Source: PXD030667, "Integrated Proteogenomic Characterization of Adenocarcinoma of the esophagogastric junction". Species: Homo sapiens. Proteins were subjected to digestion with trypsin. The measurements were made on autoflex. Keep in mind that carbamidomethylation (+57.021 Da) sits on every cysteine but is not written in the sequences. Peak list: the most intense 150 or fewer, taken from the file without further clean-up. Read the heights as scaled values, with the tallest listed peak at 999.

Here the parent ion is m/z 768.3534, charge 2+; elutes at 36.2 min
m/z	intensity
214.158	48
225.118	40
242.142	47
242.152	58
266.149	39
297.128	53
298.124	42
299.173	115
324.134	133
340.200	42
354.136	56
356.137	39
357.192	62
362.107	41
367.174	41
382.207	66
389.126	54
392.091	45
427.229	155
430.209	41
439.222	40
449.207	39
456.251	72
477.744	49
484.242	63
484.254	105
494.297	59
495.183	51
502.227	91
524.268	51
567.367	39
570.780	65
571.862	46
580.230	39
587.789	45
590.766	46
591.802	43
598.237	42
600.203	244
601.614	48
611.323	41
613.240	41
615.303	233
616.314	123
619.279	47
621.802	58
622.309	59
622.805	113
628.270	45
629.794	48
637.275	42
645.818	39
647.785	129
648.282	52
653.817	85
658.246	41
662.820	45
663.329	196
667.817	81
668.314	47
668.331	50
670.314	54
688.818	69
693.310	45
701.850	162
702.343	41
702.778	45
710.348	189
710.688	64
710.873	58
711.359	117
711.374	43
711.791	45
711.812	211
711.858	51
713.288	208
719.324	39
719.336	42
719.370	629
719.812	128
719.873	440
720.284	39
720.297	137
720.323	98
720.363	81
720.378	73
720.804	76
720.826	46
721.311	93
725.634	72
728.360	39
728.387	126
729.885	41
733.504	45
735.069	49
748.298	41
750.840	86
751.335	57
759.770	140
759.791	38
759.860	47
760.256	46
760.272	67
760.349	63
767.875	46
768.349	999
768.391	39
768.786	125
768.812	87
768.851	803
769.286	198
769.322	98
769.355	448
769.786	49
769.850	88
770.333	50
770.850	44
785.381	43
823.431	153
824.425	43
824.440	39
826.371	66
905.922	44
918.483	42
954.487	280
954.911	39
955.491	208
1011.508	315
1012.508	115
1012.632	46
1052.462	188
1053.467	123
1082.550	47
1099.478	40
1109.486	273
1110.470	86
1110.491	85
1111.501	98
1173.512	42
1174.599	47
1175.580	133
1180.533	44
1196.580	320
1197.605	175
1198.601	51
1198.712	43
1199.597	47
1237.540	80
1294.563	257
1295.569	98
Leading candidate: LQGGAGPELIS(ph)EER (prob. 0.99)
Elemental formula: C61H103N18O26P; Intensity explained: 40%; Bond coverage: 9 of 13; Residues whose order the peaks leave open: P7-E8, S11-R14
Fragment ions: 214.158 [a2], 242.152 [b2], 299.173 [b3], 427.229 [b5], 477.744 [y8-H3PO4²⁺], 484.254 [b6], 502.227 [y4-H3PO4], 590.766 [y10²⁺], 600.203 [y4], 615.303 [y5-H3PO4], 619.279 [y11²⁺], 647.785 [y12²⁺], 648.282 [y12²⁺ isotope], 662.820 [y13-H3PO4²⁺], 693.310 [b8-NH3], 710.348 [b8], 711.812 [y13²⁺], 713.288 [y5], 719.370 [p-H3PO4²⁺], 719.873 [p-H3PO4²⁺ isotope], 728.387 [y6-H3PO4], 759.860 [p-NH3²⁺], 823.431 [b9], 824.440 [b9 isotope], 826.371 [y6], 954.487 [y8-H3PO4], 955.491 [y8-H3PO4 isotope], 1011.508 [y9-H3PO4], 1012.508 [y9-H3PO4 isotope], 1052.462 [y8], 1053.467 [y8 isotope], 1082.550 [y10-H3PO4], 1109.486 [y9], 1110.491 [y9 isotope], 1111.501 [y9 2nd isotope], 1180.533 [y10], 1196.580 [y12-H3PO4], 1237.540 [y11], 1294.563 [y12], 1295.569 [y12 isotope]